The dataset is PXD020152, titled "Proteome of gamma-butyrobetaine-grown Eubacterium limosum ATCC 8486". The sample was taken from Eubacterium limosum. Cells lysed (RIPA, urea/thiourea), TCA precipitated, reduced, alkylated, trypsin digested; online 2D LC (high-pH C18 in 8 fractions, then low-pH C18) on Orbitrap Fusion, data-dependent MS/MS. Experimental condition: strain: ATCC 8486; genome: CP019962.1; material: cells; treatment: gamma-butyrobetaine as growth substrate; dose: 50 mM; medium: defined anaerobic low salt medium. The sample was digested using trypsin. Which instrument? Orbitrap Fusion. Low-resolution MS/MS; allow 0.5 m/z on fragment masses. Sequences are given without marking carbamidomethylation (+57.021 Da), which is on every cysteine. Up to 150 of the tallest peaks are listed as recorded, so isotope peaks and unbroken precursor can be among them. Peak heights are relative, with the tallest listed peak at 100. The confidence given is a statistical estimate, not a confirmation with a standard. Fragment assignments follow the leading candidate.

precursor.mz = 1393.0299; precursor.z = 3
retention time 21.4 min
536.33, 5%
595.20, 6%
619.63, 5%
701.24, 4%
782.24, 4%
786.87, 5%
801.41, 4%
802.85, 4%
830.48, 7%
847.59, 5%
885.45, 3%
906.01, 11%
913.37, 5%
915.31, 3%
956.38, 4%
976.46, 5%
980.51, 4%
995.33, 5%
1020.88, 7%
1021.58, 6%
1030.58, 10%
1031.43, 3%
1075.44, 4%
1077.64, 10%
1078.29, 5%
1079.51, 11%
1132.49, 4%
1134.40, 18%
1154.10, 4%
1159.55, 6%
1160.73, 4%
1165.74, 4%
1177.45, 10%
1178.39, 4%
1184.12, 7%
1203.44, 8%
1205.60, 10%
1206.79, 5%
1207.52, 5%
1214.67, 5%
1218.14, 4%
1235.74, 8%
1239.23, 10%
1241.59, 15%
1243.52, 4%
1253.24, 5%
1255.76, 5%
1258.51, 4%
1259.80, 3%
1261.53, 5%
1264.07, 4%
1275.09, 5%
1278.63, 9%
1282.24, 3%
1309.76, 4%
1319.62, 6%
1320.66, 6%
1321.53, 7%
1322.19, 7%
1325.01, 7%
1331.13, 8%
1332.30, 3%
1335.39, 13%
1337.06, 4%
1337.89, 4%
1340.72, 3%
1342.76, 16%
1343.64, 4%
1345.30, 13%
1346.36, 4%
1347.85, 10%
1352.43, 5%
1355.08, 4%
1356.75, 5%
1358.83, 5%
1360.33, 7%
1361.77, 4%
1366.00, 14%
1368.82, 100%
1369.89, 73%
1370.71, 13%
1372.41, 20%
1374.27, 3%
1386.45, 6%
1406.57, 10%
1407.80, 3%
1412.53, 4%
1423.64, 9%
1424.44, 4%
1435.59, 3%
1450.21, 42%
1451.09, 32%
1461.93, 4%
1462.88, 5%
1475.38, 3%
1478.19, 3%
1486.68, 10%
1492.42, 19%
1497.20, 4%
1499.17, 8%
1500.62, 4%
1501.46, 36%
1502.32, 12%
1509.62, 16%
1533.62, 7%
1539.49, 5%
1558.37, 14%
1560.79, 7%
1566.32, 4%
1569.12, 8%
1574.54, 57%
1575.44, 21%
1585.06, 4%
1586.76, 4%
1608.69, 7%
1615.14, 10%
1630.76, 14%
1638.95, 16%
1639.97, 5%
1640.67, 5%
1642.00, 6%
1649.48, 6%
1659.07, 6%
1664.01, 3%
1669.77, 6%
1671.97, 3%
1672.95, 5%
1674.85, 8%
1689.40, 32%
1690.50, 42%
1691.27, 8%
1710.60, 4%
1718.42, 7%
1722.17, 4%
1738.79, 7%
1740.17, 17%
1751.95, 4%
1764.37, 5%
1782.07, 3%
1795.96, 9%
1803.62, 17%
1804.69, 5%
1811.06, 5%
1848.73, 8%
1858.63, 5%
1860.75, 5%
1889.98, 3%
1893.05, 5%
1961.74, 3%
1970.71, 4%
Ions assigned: 830.48 -> y8 | 1205.60 -> y11 +PDY | 1319.62 -> y12 +N | 1560.79 -> y15 +VAA | 1077.64 -> y20²⁺ | 1134.40 -> y21²⁺ +I | 1368.82 -> y25²⁺ | 1450.21 -> y26²⁺ +Y | 1574.54 -> y28²⁺ +FT | 1638.95 -> y29²⁺ +E | 1689.40 -> y30²⁺ +T | 1803.62 -> y32²⁺ +EV | 701.24 -> b6 | 1030.58 -> b9 +VTE | 1177.45 -> b10 +F | 1278.63 -> b11 +T | 1486.68 -> b26²⁺ | 1423.64 -> b12-H2O | 1031.43 -> b9 M+1 | 1178.39 -> b10 M+1 | 1206.79 -> y11 M+1 | 1320.66 -> y12 M+1 | 1424.44 -> b12-H2O M+1
Proposed peptides:
1) TLDEIEVTEFTYPLCVIDVHNQVAANPDYALSIADIK (high)
Elemental formula: C187H290N44O62S
Calculated mass: 4176.0613 Da
Share of listed intensity explained: 29%